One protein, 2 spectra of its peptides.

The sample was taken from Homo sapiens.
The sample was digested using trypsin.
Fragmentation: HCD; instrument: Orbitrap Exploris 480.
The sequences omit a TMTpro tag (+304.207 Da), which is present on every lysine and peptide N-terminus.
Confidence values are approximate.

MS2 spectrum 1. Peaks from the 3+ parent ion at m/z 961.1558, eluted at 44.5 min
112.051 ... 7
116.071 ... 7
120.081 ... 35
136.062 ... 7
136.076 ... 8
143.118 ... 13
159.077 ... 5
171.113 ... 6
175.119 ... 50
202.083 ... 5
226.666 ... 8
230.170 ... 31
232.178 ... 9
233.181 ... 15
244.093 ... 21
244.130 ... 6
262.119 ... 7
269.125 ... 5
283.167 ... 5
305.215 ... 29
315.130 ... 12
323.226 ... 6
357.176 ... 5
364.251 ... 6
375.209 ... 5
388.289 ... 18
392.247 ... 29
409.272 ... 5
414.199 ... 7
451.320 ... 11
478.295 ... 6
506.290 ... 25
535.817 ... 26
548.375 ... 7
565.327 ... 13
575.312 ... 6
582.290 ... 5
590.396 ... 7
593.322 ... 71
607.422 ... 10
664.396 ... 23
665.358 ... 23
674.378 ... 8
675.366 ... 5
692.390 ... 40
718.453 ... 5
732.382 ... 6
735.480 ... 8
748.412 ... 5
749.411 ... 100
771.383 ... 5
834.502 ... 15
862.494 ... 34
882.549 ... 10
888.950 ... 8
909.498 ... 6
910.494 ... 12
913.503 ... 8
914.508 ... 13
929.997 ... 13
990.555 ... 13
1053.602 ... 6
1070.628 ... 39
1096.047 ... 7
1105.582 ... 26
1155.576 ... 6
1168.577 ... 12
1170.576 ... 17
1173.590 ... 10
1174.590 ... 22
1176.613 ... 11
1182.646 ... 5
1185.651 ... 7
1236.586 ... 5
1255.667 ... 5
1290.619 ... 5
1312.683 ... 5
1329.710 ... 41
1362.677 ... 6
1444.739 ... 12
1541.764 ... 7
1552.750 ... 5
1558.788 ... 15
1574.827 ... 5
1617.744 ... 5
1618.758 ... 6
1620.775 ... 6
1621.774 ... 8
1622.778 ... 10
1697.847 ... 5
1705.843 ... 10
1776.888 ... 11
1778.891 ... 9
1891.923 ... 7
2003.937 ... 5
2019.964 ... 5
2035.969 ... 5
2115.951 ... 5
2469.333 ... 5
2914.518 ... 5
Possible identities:
1. SNSVGIQDAFNDGSDSTFQKR (very strong)
Marked peaks: 749.41 -> b5, 593.32 -> b3, 175.12 -> y1, 1329.71 -> y9, 692.39 -> b4, 1070.63 -> y6, 120.08 -> imm. F, 862.49 -> b6, 305.22 -> whole tag, 392.25 -> b1, 1105.58 -> b8, 535.82 -> y6++, 506.29 -> b2, 665.36 -> y9++, 664.40 -> a4, 244.09 -> int. QD, 1558.79 -> y11, 834.50 -> a6, 143.12 -> int. GI-CO, 990.56 -> b7, 565.33 -> a3, 1444.74 -> y10, 315.13 -> int. QDA, 1776.89 -> y13, 1176.61 -> b9, 1705.84 -> y12, 607.42 -> y2, 882.55 -> y4, 735.48 -> y3, 888.95 -> y13++, 674.38 -> b4-H2O, 1185.65 -> y7, 262.12 -> int. FN, 414.20 -> int. GIQD, 590.40 -> y2-NH3, 1541.76 -> y11-NH3, 1891.92 -> y14, 575.31 -> b3-H2O, 1053.60 -> y6-NH3, 364.25 -> a1, 478.30 -> a2, 171.11 -> int. GI, 244.13 -> int. SVG, 732.38 -> b5-NH3, 202.08 -> int. NS, 718.45 -> y3-NH3, 1552.75 -> b12, 771.38 -> y11-NH3++, 357.18 -> int. IQD, 1255.67 -> y8-NH3, 1312.68 -> y9-NH3, 2019.96 -> y15, 675.37 -> b4-NH3

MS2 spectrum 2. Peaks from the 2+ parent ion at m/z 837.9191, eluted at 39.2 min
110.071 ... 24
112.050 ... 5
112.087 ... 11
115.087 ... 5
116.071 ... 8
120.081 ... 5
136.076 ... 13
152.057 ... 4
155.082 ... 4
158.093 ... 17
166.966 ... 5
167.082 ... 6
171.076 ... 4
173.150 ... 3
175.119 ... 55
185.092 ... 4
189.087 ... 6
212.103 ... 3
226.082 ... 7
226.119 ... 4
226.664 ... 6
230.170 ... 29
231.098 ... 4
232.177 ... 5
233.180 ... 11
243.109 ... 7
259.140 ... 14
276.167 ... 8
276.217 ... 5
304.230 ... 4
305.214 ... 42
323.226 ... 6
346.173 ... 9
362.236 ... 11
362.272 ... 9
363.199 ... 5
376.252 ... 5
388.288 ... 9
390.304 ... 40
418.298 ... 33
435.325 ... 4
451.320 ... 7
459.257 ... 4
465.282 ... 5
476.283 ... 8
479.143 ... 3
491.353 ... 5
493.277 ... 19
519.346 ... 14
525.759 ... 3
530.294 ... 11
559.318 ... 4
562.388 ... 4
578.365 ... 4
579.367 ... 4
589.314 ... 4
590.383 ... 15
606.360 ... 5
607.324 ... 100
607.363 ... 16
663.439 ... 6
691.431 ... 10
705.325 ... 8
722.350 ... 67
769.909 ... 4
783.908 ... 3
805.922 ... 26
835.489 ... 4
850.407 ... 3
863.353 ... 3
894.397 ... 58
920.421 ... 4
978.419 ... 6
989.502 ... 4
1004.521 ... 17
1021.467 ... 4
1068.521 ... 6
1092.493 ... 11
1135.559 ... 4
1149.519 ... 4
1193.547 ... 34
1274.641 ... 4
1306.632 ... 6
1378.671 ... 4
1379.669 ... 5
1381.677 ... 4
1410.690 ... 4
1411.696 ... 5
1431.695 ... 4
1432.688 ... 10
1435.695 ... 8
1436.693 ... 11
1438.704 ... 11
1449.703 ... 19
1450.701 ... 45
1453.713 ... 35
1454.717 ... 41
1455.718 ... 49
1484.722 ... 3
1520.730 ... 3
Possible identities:
1. ITATM(+15.99)DDMLSTR (very strong)
Marked peaks: 607.32 -> y5, 722.35 -> y6, 175.12 -> y1, 305.21 -> whole tag, 390.30 -> a1, 1193.55 -> y11-CH4SO, 418.30 -> b1, 805.92 -> precursor-CH4SO++, 158.09 -> y1-NH3, 1004.52 -> b7-CH4SO, 590.38 -> b3, 259.14 -> y2-NH3, 519.35 -> b2, 1092.49 -> y10-CH4SO, 112.09 -> imm. R-NH3, 691.43 -> b4, 346.17 -> y3-NH3, 705.33 -> y6-NH3, 476.28 -> y4, 276.17 -> y2, 1068.52 -> b7, 663.44 -> a4, 363.20 -> y3, 491.35 -> a2, 562.39 -> a3, 1381.68 -> b10-H2O, 1135.56 -> b8-CH4SO, 1021.47 -> y9-CH4SO, 589.31 -> y5-H2O, 459.26 -> y4-NH3, 479.14 -> int. TM(+15.99)DD

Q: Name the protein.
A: AT-rich interactive domain-containing protein 1A (ARID1A, O14497).